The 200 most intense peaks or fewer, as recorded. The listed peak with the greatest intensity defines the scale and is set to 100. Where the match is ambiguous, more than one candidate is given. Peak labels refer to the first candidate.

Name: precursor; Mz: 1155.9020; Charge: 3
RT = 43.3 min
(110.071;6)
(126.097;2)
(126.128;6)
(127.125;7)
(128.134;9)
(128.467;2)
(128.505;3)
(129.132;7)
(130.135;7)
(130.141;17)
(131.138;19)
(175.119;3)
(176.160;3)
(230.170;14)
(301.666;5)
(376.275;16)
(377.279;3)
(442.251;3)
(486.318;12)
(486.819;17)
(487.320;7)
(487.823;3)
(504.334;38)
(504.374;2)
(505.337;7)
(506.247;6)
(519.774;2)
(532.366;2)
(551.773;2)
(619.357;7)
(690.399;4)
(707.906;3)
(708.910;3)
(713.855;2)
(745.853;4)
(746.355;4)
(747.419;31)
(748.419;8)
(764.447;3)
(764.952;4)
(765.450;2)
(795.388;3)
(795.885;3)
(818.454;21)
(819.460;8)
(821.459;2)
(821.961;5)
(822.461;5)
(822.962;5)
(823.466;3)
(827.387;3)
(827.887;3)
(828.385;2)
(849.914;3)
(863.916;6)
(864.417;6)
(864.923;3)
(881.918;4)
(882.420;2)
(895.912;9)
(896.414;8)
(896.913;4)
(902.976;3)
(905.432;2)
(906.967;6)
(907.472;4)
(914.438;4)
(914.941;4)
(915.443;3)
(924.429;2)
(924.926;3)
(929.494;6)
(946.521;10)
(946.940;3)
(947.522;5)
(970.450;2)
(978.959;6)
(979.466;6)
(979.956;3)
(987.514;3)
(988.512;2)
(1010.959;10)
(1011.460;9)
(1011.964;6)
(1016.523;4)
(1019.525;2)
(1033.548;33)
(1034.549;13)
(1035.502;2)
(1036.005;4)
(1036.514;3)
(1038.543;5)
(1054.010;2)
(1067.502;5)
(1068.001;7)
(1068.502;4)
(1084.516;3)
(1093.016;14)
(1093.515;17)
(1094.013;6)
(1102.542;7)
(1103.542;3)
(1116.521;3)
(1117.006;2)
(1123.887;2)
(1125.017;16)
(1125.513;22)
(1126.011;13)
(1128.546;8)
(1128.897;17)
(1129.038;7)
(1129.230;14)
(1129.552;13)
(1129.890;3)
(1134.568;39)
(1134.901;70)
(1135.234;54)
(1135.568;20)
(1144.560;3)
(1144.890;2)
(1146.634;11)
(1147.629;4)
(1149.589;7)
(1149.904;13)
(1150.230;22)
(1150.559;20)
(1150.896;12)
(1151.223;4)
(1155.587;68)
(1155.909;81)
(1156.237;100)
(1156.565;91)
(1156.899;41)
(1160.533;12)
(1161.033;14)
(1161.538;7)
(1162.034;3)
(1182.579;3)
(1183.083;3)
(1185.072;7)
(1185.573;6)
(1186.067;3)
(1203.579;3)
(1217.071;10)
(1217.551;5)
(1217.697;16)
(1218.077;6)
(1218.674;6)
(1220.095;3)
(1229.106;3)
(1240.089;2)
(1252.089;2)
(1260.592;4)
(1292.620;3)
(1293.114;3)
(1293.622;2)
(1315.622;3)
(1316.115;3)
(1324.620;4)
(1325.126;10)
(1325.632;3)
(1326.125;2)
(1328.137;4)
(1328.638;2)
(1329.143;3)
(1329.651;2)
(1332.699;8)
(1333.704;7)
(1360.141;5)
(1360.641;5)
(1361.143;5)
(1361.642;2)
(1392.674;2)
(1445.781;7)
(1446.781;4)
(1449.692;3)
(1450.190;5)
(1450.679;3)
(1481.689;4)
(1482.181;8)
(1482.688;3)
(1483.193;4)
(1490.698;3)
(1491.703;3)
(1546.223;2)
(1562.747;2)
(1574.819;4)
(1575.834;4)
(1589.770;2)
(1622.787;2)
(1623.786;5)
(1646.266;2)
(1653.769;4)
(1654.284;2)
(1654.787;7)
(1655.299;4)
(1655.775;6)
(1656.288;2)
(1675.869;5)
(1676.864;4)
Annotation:
- prec-CH4SO^3+ 13C, 1134.901
- prec-CH4SO^3+ 13C2, 1135.234
- prec-CH4SO^3+, 1134.568
- y2, 504.334
- y8, 1033.548
- y5, 747.419
- b16^2+ 13C, 1125.513
- prec-H2O^3+ 13C, 1150.230
- y6, 818.454
- prec-H2O^3+ 13C2, 1150.559
- prec-CH4SO^3+ 13C3, 1135.568
- reporter, 131.138
- reporter, 130.141
- b16^2+, 1125.017
- y1, 376.275
- b17^2+ 13C, 1161.033
- whole tag, 230.170
- b16^2+ 13C2, 1126.011
- y8 13C, 1034.549
- prec-H2O^3+, 1149.904
- b17^2+, 1160.533
- prec-H2O^3+ 13C3, 1150.896
- y9, 1146.634
- b20^2+ 13C, 1325.126
- b18^2+, 1217.071
- y7, 946.521
- b14^2+, 1010.959
- b12^2+, 895.912
- b14^2+ 13C, 1011.460
- reporter, 128.134
- y6 13C, 819.460
- y11, 1332.699
- b24^2+ 13C, 1482.181
- y5 13C, 748.419
- b12^2+ 13C, 896.414
- y3, 619.357
- y12, 1445.781
- b17^2+ 13C2, 1161.538
- b7, 1102.542
- reporter, 129.132
- y2 13C, 505.337
- b15^2+ 13C, 1068.001
- y11 13C, 1333.704
- reporter, 127.125
- reporter, 130.135
- b11 13C, 1654.787
- y7-NH3, 929.494
- imm. H, 110.071
- reporter, 126.128
- b2, 506.247
- b14^2+ 13C2, 1011.964
- y15^2+, 906.967
- y14, 1675.869
- b21^2+ 13C, 1360.641
- b15^2+, 1067.502
- b21^2+ 13C2, 1361.143
- b7-CH4SO, 1038.543
- y7 13C, 947.522
- b21^2+, 1360.141
- b20^2+, 1324.620
- b10^2+, 745.853
- y9 13C, 1147.629
- b15^2+ 13C2, 1068.502
- b24^2+, 1481.689
- b19^2+, 1260.592
- y14 13C, 1676.864
- y13, 1574.819
- y4, 690.399
- y15^2+ 13C, 907.472
- b24^2+ 13C3, 1483.193
- b11, 1653.769
- y8-NH3, 1016.523
- b12^2+ 13C2, 896.913
- y12 13C, 1446.781
- b10^2+ 13C, 746.355
- y13 13C, 1575.834
- b2-CH4SO, 442.251
- b10, 1490.698
- b7 13C, 1103.542
- b20^2+ 13C2, 1325.632
- b11^2+ 13C, 827.887
- b24^2+ 13C2, 1482.688
- b20-H2O^2+, 1315.622
- y19^2+, 1182.579
- b6, 987.514
- b20-H2O^2+ 13C, 1316.115
- y19^2+ 13C, 1183.083
- b11^2+, 827.387
- y1 13C, 377.279
- b17^2+ 13C3, 1162.034
- b10 13C, 1491.703
- b21^2+ 13C3, 1361.642
- b11^2+ 13C2, 828.385
- b6 13C, 988.512
- b20^2+ 13C3, 1326.125
- b11-CH4SO, 1589.770
- y20^2+, 1240.089
- b19-NH3^2+, 1252.089
- b7^2+, 551.773
Best hit: [+229.1629]-M[+15.9949]EPLRDDMWAYHTELDALSQAGADQK[+229.1629]
Reliability: 0.99
Chemical formula: C144[13C]8H235N37[15N]2O49S2
Mass error: +2.7 ppm
Backbone bonds with an ion: 19 of 25
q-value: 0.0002

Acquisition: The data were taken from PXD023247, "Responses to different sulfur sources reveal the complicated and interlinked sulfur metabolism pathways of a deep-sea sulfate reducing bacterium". The sample is from Oceanidesulfovibrio marinus. Conditions of this sample: run type: fraction series; strain: CS1; material: cells. Cleaved with trypsin. Measured on Q Exactive Plus (HCD).